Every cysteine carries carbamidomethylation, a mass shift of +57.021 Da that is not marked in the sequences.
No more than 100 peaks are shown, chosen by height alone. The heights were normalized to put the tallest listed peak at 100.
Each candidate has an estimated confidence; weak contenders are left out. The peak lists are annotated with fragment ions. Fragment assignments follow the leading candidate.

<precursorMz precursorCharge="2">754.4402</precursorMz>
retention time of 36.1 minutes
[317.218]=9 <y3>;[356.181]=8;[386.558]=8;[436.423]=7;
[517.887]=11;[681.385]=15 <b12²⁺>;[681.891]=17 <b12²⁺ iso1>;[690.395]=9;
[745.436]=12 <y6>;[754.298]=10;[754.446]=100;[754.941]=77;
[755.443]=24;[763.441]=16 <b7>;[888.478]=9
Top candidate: ALRPLPDKYHGLK (prob. 90%)
PTMs: none; Theoretical neutral mass: 1506.8671 Da; Mass error: -0.8 ppm; Intensity explained: 21%; Bond coverage: 3 of 12; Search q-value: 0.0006; Source protein: Lysine--tRNA ligase (lysS, A0ABN3ZEX4); Location: 145-157; Protein's organism: Bacillus atrophaeus

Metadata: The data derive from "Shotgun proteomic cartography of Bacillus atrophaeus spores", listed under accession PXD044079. Sample: Bacillus atrophaeus ATCC 9372. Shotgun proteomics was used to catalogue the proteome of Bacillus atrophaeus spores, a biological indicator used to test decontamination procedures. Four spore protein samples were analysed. Conditions of this sample: strain: ATCC 9372; material: spores; extract: SDS-PAGE single band, trypsin digest. Enzymatic digestion was performed using trypsin. The data come from Q Exactive HF.